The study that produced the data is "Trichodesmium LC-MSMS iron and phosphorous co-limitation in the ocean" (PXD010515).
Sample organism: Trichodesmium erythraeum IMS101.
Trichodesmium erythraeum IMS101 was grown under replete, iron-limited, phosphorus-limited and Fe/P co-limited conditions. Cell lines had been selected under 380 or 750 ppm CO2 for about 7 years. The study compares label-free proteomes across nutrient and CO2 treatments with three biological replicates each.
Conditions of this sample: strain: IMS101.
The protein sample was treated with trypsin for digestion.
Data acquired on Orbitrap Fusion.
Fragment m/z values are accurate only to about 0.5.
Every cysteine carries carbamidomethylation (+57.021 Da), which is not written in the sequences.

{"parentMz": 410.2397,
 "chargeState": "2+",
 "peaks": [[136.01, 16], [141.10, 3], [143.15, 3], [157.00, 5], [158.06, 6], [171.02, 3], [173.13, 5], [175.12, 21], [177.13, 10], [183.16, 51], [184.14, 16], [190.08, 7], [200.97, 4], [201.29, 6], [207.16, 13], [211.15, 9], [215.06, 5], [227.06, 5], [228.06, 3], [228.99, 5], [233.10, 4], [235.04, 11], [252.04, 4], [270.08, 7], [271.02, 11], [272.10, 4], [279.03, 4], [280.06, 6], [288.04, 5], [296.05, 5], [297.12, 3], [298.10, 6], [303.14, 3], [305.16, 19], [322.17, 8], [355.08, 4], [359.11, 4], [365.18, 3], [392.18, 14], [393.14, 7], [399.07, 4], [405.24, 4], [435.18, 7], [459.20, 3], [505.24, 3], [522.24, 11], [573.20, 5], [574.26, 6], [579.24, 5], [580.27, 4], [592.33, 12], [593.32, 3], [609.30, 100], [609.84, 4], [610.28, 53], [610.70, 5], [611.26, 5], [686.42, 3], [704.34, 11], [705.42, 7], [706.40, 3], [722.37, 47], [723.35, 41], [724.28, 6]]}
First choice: IPYSLAR
Est. probability: 75%
Alternative assignments: PLSLSFR, probability 10%; something else, probability 15%
Neutral mass: 818.465 Da
Assigned peaks (best match):
609.30 y5
183.16 a2
175.12 y1
305.16 y5++
136.01 imm. Y
592.33 y5-NH3
211.15 b2
158.06 y1-NH3
574.26 b5
359.11 y3
593.32 y5-NH3 isotope